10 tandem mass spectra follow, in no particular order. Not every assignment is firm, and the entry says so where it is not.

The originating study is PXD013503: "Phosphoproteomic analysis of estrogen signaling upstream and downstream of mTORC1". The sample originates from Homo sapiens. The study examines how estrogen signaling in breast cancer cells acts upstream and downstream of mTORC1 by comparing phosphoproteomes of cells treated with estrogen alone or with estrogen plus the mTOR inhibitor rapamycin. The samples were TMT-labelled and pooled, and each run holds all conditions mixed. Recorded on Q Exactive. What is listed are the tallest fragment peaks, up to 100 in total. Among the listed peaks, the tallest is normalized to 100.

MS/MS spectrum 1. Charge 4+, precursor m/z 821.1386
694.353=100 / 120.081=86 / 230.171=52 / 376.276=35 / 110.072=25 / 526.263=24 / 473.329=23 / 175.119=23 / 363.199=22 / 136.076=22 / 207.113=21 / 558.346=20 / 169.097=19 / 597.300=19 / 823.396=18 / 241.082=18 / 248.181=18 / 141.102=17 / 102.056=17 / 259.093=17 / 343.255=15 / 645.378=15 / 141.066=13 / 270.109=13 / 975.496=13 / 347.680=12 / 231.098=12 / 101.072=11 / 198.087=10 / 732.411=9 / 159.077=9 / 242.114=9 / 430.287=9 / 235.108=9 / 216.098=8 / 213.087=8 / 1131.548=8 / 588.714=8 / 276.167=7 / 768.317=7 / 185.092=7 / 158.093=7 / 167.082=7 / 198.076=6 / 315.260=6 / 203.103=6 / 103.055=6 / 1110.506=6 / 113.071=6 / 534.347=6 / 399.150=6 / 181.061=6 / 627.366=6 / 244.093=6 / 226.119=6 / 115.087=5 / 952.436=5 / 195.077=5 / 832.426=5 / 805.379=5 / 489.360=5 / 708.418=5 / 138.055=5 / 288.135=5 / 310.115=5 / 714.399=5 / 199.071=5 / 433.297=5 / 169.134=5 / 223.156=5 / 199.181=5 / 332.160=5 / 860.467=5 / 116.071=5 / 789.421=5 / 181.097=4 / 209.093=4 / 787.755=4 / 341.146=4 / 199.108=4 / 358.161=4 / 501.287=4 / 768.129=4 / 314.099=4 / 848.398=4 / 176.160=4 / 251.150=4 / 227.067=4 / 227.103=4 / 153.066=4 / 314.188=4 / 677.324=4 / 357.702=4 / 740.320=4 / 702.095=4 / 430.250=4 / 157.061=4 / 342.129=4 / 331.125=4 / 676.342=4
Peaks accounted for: no assignments
Best hit: not identified

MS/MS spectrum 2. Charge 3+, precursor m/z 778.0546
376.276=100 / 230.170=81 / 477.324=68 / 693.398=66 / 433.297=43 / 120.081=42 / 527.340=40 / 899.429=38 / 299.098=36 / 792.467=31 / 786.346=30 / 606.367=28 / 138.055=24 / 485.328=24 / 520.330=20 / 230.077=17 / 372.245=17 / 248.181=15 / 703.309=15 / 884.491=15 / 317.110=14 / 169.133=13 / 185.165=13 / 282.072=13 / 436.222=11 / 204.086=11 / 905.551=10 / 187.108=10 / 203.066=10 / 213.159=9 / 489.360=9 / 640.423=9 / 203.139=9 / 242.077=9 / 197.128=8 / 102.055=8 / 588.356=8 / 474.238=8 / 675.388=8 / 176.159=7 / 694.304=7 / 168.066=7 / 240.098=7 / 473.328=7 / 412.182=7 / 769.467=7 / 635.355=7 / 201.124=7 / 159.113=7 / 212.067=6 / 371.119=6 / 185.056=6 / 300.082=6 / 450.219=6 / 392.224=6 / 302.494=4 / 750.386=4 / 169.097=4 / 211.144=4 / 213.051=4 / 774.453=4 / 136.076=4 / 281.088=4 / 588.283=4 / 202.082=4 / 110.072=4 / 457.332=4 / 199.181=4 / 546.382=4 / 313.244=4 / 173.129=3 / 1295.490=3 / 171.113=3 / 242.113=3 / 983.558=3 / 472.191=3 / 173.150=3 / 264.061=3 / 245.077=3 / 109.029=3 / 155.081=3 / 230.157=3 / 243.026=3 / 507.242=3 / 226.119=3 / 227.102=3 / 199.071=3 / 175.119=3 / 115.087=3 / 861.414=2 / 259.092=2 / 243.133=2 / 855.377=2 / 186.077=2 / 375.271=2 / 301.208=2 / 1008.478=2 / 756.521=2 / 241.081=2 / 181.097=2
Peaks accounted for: no assignments
Best hit: no reliable match

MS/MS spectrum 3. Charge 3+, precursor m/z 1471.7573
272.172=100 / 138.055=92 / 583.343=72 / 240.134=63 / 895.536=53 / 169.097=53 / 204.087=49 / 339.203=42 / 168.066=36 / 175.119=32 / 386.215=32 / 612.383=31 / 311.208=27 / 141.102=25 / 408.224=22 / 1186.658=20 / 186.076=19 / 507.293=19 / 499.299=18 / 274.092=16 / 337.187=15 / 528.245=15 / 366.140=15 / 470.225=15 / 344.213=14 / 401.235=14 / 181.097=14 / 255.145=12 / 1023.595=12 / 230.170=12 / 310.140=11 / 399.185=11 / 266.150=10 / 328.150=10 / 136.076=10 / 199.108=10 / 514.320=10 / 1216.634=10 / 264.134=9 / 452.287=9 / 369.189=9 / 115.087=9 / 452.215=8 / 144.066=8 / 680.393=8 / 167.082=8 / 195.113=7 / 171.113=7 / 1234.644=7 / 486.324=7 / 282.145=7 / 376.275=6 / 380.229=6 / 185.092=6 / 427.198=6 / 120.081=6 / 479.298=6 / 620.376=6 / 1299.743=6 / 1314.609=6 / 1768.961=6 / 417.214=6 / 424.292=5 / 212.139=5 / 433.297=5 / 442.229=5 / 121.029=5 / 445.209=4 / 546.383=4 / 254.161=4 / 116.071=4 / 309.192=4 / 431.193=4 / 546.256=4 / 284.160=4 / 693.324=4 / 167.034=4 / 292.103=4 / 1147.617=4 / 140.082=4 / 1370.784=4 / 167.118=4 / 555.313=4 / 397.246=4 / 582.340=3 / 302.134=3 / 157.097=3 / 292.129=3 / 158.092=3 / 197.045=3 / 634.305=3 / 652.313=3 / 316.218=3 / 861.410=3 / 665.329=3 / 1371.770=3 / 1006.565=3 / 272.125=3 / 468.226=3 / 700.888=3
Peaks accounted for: no assignments
Best hit: none found

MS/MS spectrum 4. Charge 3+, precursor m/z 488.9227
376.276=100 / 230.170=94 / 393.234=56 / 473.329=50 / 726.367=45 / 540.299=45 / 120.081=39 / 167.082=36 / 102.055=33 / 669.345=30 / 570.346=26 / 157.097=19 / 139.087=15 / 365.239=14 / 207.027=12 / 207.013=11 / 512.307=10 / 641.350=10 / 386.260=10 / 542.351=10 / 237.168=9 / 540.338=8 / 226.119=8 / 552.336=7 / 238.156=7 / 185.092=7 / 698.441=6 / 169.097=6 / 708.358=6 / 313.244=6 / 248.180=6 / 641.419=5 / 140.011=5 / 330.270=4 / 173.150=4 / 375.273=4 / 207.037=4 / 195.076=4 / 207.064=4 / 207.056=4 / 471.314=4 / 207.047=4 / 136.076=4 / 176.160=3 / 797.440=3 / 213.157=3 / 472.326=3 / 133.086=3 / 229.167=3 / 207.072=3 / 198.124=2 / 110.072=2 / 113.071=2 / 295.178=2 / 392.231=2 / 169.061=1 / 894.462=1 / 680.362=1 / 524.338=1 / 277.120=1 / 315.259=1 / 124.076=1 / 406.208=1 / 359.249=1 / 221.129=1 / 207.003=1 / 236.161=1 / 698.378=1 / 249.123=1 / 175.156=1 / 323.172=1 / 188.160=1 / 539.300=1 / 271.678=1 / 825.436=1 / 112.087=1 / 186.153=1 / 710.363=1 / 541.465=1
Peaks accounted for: y1+ 376.276, intact tag 230.170, b1+ 393.234, y2+ 473.329, b4+ 726.367, b2+ 540.299, Imm-F 120.081, Imm-E 102.055, b3+ 669.345, int(GV) 157.097, a1+ 365.239, a2+ 512.307, a3+ 641.350, y3-H3PO4+ 542.351, y2++ 237.168, y5-H3PO4+ 698.441, b4-H2O+ 708.358, y4-H3PO4+ 641.419, Imm-Y 136.076, a5+ 797.440, b6-H3PO4+ 894.462, int(FE) 277.120, y1-NH3+ 359.249, a4+ 698.378, int(FE-CO) 249.123, y3-H3PO4++ 271.678, b5+ 825.436
Best hit: [TMT6plex]-YFEGVS[Phospho]PK[TMT6plex]
Match probability: 0.90

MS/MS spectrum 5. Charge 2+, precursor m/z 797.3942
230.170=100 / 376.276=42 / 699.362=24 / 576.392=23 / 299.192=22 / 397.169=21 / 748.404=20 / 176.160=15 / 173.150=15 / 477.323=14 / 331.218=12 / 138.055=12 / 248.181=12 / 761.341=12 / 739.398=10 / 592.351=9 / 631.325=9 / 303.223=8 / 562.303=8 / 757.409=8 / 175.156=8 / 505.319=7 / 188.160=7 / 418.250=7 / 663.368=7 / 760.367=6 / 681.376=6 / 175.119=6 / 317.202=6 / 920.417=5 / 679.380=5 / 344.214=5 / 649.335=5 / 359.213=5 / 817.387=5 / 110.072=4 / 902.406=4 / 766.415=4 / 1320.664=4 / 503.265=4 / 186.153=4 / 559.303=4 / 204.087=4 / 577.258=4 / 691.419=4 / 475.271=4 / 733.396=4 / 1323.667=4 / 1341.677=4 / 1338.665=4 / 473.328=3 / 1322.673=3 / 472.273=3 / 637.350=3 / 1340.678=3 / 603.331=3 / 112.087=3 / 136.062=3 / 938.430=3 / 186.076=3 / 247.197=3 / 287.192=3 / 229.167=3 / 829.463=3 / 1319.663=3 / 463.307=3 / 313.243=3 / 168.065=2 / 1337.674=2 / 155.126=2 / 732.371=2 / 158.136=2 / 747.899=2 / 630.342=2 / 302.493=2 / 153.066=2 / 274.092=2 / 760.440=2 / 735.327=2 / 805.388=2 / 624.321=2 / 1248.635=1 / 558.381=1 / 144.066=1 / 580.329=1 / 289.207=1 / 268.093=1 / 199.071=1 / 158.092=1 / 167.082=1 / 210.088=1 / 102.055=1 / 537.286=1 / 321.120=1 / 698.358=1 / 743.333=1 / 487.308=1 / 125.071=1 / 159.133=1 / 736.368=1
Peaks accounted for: intact tag 230.170, y1+ 376.276, y3+ 576.392, precursor-H3PO4++ 748.404, y2+ 477.323, b1+ 331.218, b5-H2O+ 631.325, a1+ 303.223, b4+ 562.303, b2+ 418.250, b8-H3PO4+ 920.417, b5+ 649.335, y4+ 691.419, b3+ 475.271, y5-H3PO4+ 760.440, b7-H3PO4+ 805.388, y3-H2O+ 558.381, b6+ 736.368
Best hit: [TMT6plex]-TSGSSSS[Phospho]DVTK[TMT6plex]
Match probability: 0.95

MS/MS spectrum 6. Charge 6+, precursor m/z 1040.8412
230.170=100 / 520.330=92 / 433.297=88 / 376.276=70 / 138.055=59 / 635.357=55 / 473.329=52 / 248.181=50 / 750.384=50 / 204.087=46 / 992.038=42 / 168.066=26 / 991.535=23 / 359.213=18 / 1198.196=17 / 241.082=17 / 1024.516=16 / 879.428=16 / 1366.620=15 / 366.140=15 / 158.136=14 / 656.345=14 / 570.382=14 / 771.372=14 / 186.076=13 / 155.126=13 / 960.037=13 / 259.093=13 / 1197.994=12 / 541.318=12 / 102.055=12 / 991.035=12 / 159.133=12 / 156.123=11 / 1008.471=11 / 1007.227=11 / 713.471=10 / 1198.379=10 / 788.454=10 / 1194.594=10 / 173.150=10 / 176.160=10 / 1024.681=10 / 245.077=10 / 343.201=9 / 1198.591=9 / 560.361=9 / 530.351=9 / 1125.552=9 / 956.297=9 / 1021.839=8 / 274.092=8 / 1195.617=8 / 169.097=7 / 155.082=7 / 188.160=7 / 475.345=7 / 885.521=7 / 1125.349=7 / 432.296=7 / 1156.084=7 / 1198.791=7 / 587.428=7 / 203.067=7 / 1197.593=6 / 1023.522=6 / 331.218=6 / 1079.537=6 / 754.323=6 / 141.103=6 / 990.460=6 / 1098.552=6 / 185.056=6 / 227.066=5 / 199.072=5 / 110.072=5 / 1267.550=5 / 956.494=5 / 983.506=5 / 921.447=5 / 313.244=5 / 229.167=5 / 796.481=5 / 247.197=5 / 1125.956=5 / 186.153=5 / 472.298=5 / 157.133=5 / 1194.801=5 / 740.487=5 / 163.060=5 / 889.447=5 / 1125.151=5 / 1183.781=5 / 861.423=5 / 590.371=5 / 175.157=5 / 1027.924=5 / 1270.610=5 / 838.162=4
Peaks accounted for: no assignments
Best hit: unidentified

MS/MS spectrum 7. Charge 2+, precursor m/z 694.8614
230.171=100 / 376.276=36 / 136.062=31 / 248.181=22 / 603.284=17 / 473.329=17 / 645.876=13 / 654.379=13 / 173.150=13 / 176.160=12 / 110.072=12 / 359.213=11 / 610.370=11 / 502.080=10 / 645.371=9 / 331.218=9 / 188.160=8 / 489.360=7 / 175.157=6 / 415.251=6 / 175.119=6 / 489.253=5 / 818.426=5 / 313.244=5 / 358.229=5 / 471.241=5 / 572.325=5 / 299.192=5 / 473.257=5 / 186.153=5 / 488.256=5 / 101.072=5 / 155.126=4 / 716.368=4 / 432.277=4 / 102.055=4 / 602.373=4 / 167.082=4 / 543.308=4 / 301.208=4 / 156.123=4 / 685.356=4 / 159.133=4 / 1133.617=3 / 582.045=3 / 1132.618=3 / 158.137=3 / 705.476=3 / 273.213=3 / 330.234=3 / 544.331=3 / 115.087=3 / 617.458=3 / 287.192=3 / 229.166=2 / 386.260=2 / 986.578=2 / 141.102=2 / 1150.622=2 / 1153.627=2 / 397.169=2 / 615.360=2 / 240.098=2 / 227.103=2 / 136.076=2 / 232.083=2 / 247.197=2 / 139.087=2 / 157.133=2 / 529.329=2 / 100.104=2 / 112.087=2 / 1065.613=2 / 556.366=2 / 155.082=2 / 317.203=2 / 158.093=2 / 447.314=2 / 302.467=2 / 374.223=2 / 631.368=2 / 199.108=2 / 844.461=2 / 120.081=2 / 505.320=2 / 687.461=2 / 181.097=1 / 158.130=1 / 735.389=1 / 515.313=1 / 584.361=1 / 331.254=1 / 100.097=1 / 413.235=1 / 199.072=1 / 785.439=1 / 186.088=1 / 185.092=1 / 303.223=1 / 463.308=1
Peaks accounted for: intact tag 230.171, y1+ 376.276, y2+ 473.329, precursor-H3PO4++ 645.876, b1+ 359.213, a1+ 331.218, b5-H3PO4+ 818.426, b3+ 572.325, b2+ 473.257, Imm-E 102.055, a3+ 544.331, Imm-Y 136.076, y3-H3PO4+ 556.366, b4+ 735.389
Best hit: [TMT6plex]-ENVYT[Phospho]PK[TMT6plex]
Match probability: 0.99

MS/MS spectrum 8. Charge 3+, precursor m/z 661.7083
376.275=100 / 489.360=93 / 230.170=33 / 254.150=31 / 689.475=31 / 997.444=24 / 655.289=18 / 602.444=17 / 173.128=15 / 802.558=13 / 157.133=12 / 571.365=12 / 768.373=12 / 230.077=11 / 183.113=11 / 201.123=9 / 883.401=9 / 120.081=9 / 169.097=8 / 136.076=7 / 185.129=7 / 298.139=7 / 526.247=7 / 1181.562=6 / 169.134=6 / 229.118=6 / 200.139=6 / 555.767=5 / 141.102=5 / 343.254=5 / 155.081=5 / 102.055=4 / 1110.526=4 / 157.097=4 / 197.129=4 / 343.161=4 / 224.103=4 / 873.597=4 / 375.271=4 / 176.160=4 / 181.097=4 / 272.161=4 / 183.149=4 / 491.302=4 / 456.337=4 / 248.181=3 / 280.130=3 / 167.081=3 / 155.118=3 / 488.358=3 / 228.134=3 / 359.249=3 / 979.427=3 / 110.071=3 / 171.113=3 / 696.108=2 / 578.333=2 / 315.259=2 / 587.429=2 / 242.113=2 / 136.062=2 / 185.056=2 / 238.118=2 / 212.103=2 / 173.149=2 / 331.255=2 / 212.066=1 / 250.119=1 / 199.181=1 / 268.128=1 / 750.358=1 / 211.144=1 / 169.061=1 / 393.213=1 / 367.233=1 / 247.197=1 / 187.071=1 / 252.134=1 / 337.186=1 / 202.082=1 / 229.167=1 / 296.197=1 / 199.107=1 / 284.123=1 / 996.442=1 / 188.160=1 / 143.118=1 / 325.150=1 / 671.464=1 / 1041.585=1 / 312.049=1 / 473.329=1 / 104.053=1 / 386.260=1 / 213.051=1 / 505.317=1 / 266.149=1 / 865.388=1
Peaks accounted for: no assignments
Best hit: none found

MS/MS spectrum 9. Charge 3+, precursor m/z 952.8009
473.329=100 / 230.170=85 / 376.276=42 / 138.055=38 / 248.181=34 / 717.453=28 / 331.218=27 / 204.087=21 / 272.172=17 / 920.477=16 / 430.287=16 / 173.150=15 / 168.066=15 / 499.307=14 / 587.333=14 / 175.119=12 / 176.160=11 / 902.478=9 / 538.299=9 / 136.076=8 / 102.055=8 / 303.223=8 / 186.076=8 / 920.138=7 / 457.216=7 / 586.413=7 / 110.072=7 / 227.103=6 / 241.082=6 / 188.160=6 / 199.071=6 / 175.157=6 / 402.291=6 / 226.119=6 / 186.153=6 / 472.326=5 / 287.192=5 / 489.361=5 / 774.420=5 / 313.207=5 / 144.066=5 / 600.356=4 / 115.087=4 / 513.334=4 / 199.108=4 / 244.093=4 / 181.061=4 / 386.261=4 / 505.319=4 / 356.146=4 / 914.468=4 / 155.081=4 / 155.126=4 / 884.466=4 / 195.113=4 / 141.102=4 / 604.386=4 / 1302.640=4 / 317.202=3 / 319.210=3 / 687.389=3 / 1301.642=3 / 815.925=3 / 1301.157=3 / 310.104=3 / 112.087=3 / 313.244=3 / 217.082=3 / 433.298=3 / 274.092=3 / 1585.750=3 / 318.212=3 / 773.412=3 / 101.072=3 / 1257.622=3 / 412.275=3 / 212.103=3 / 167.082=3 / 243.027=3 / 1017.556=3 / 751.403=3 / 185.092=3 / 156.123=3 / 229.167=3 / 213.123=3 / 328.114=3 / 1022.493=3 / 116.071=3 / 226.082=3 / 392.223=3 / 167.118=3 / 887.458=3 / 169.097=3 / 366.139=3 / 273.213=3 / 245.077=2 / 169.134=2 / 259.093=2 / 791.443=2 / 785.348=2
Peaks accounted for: y2+ 473.329, intact tag 230.170, y1+ 376.276, y4+ 717.453, b1+ 331.218, precursor-H3PO4+++ iso1 920.477, b2+ 430.287, b3-H3PO4+ 499.307, y8++ 587.333, b7-H3PO4+ 902.478, Imm-E 102.055, a1+ 303.223, precursor-H3PO4+++ 920.138, int(DRAN) 457.216, y3+ 586.413, a2+ 402.291, b6-H3PO4+ 774.420, b4-H3PO4+ 600.356, int(PEE) 356.146, b5-H3PO4+ 687.389, y12++ 815.925, Imm-R-NH3 112.087, b13-H3PO4+ 1585.750, Imm-Q 101.072, b10-H3PO4+ 1257.622, b2-H2O+ 412.275, y7+ 1017.556, y11++ 751.403
Best hit: [TMT6plex]-TVS[Phospho]TSSQPEENVDRANDMLPK[TMT6plex]
Match probability: 0.85
Runners-up: [TMT6plex]-TVST[Phospho]SSQPEENVDRANDMLPK[TMT6plex] (confidence 0.05); [TMT6plex]-TVSTS[Phospho]SQPEENVDRANDMLPK[TMT6plex] (confidence 0.05)
The fragments leave the site open.

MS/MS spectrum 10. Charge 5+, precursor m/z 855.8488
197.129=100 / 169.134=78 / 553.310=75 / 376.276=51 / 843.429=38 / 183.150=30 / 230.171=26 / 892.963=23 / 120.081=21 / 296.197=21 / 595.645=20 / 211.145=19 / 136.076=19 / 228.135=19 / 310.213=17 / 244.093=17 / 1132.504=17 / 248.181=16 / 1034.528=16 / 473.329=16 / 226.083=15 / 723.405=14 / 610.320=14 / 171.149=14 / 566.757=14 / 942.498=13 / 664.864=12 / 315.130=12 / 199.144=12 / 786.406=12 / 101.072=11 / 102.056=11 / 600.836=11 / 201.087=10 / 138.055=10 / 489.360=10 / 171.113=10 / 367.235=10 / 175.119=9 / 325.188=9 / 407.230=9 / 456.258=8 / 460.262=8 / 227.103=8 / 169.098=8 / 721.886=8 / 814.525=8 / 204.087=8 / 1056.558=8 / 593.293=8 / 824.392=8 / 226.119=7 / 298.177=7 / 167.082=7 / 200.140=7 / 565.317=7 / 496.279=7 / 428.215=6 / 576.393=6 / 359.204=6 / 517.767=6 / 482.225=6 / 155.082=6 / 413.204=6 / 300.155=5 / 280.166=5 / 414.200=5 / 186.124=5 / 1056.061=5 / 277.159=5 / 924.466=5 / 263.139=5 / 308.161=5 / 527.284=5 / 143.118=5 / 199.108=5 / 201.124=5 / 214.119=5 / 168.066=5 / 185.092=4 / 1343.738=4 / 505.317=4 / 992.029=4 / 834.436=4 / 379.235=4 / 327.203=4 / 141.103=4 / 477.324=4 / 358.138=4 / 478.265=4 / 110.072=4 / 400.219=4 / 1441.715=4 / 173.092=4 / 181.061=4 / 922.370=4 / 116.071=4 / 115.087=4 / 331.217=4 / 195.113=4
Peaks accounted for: no assignments
Best hit: unidentified